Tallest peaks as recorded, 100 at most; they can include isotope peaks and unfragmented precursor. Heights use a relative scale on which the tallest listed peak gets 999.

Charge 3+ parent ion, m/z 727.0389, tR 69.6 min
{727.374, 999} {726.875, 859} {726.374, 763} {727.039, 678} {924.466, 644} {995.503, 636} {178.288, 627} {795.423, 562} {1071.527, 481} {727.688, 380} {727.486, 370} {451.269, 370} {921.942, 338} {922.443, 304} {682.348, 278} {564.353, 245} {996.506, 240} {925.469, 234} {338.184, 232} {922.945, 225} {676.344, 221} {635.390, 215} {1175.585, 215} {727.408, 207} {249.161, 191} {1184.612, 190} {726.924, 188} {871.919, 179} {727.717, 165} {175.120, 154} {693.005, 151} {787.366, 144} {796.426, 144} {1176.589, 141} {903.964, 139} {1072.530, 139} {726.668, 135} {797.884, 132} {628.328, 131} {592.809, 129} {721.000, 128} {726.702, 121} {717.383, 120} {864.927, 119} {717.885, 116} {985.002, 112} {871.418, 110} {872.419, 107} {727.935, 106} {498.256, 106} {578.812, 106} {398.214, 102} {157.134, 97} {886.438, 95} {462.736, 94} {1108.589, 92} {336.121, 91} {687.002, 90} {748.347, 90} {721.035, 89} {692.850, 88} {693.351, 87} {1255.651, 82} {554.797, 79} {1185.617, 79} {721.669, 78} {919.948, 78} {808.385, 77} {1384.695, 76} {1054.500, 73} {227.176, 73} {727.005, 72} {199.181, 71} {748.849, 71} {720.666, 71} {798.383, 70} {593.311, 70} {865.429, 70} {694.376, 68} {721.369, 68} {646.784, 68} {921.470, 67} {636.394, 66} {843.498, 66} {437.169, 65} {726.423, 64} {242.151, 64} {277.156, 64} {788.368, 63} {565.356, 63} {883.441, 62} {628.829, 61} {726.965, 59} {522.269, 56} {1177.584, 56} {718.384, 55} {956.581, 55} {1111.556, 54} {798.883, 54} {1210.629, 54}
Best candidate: IKTWQDNGGALAEC(+57.02)AILYR [very strong]
Modifications: carbamidomethylation on C14 | Calculated monoisotopic mass: 2178.0892 Da | Error: +2.6 ppm | Matched intensity: 49% | Bonds covered: 9 of 18 | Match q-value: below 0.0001 | Taxon: Escherichia coli | Precursor neutral mass: 2178.095 Da | Residues the ladder does not order: I1-A10
Peaks accounted for: 175.120 [y1], 199.181 [int. IL-CO], 227.176 [int. IL], 242.151 [int. GAL], 249.161 [int. LY-CO], 277.156 [int. LY], 338.184 [y2], 398.214 [y6^2], 451.269 [y3], 462.736 [y7^2], 498.256 [y8^2], 554.797 [y9^2], 564.353 [y4], 565.356 [y4+i], 592.809 [b11^2], 593.311 [b11^2+i], 628.328 [b12^2], 628.829 [b12^2+i], 635.390 [y5], 636.394 [y5+i], 692.850 [b13^2], 693.351 [b13^2+i], 721.035 [parent-H2O^3], 721.369 [parent-H2O^3+i], 727.039 [parent^3], 727.374 [parent^3+i], 795.423 [y6], 796.426 [y6+i], 808.385 [b15^2], 864.927 [b16^2], 865.429 [b16^2+i], 921.470 [b17^2], 924.466 [y7], 925.469 [y7+i], 995.503 [y8], 996.506 [y8+i], 1054.500 [b10-NH3], 1071.527 [b10], 1072.530 [b10+i], 1108.589 [y9], 1184.612 [b11], 1185.617 [b11+i], 1255.651 [b12], 1384.695 [b13]

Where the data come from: In terms of species, the sample is from Escherichia coli. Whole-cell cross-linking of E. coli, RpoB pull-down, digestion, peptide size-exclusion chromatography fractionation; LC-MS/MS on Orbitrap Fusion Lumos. The sample: fraction: peptide SEC fraction 10. The digestion used trypsin. Spectra from Orbitrap Fusion Lumos, fragmentation method HCD.